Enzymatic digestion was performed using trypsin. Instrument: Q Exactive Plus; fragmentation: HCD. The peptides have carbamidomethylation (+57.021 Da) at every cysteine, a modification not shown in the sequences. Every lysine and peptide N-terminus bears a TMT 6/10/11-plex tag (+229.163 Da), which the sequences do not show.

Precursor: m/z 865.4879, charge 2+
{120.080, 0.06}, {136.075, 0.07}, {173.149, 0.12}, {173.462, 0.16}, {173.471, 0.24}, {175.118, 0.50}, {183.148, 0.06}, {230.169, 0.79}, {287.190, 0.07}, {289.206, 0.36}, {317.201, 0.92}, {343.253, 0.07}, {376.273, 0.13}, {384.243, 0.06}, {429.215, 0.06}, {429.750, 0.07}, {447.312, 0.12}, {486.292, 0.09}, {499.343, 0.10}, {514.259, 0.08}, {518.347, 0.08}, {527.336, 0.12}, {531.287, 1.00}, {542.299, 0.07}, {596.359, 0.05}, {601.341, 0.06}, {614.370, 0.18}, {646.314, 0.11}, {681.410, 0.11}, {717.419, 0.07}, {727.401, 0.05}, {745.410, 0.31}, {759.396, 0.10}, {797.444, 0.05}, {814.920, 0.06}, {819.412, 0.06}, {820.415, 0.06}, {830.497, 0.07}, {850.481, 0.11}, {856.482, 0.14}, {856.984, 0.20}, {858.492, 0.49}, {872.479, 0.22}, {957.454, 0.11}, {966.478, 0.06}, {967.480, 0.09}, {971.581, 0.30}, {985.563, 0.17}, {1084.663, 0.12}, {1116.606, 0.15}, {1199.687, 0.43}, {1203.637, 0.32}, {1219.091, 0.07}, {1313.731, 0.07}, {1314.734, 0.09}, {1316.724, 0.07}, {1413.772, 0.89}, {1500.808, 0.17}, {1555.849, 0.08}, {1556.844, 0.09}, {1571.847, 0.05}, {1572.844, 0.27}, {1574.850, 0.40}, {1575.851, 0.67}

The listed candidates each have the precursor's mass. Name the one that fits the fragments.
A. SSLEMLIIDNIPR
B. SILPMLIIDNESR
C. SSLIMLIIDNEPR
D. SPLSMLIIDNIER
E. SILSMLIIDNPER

Candidate D: SPLSMLIIDNIER.

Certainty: firm, 99%
What each peak is: 175.118 y(1), 230.169 intact tag, 289.206 a(1), 317.201 b(1), 429.215 int. PLSM, 499.343 a(3), 514.259 y(4)-NH3, 527.336 b(3), 531.287 y(4), 542.299 int. PLSML, 596.359 b(4)-H2O, 614.370 b(4), 646.314 y(5), 717.419 a(5), 727.401 b(5)-H2O, 745.410 b(5), 759.396 y(6), 830.497 a(6), 856.482 prec-H2O(2+), 856.984 prec-H2O(2+) iso1, 858.492 b(6), 872.479 y(7), 971.581 b(7), 985.563 y(8), 1084.663 b(8), 1116.606 y(9), 1199.687 b(9), 1203.637 y(10), 1313.731 b(10), 1314.734 b(10) iso1, 1316.724 y(11), 1413.772 y(12), 1555.849 b(12), 1556.844 b(12) iso1